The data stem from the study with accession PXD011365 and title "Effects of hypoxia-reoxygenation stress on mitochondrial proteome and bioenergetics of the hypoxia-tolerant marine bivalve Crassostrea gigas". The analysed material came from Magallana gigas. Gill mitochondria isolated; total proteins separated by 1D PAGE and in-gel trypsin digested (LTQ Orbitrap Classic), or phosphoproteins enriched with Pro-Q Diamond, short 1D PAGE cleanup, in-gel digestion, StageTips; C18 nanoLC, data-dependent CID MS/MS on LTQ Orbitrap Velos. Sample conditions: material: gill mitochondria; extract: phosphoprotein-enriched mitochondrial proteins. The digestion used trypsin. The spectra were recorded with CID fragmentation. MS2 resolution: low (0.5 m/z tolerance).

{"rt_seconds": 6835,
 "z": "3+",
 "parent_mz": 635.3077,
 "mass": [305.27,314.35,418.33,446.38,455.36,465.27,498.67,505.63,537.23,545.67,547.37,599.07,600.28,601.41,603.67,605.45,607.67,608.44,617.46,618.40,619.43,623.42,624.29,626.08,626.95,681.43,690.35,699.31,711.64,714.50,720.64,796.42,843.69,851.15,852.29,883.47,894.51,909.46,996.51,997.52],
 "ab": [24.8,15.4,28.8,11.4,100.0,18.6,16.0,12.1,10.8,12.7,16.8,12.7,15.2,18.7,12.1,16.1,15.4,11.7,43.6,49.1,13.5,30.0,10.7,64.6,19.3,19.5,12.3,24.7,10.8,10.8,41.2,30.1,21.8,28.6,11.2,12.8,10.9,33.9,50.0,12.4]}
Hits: {"AEYTPQGFTLDGSSFVGK": 0.99}
Mods: none
Elemental formula: C86H126N20O29
Mass error: +0.7 ppm
Matched intensity: 35%
Bond coverage: 8 of 17
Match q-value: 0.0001
Measured neutral mass: 1902.901 Da
Stretches of unproven order: A1-T4, P5-Q6, G7-F8, G12-S13, S14-V16, G17-K18
Fragment matches:
m/z 455.36: y9^2+
m/z 465.27: b4
m/z 498.67: b9^2+
m/z 537.23: y5
m/z 681.43: y7
m/z 690.35: b6
m/z 720.64: y14^2+
m/z 796.42: y8
m/z 851.15: b16^2+
m/z 894.51: b8
m/z 909.46: y9